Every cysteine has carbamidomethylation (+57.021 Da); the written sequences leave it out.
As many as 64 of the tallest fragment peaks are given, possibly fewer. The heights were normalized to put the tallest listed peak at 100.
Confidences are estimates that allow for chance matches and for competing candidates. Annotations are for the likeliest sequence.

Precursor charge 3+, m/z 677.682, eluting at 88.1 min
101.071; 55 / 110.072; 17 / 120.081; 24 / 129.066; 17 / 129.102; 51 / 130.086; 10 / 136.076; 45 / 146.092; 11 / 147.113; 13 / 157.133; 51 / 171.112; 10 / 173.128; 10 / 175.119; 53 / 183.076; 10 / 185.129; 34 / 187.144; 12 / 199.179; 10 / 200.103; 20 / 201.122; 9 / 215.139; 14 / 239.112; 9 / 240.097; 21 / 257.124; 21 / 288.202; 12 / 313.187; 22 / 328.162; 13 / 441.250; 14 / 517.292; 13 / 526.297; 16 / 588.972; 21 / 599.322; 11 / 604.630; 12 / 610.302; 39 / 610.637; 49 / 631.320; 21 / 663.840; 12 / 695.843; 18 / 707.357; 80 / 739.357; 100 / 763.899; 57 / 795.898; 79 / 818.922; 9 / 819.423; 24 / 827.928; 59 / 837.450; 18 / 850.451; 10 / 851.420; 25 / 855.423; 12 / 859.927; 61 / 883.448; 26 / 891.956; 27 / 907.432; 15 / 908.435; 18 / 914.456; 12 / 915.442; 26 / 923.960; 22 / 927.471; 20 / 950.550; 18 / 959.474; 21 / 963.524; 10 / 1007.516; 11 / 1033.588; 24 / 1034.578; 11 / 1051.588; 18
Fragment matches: 175.12 = y1 | 631.32 = y10^2+ | 695.84 = y11^2+ | 739.36 = y12^2+ | 795.90 = y13^2+ | 859.93 = y14^2+ | 923.96 = y15^2+ | 959.47 = y16^2+ | 185.13 = b2 | 313.19 = b3 | 441.25 = b4 | 599.32 = y5-NH3 | 663.84 = y11-CH4SO^2+ | 707.36 = y12-CH4SO^2+ | 763.90 = y13-CH4SO^2+ | 827.93 = y14-CH4SO^2+ | 851.42 = y14-NH3^2+ | 891.96 = y15-CH4SO^2+ | 915.44 = y15-NH3^2+ | 927.47 = y16-CH4SO^2+ | 157.13 = a2 | 328.16 = internal-AQQ | 101.07 = Imm-Q
Candidate: LAQQLSENLRDM[+15.9949]LQAER
Confidence: 99%
Alternatives: -
Modifications: oxidation on M12
Share of listed intensity explained: 54%
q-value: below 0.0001
Order not shown by the fragments: N8-E16

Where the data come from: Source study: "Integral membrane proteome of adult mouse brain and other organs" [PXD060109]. Species sampled: Mus musculus. Sample conditions: genotype: wild type; material: lung; extract: integral membrane fraction (carbonate-extracted); time: adult. Digestion: trypsin.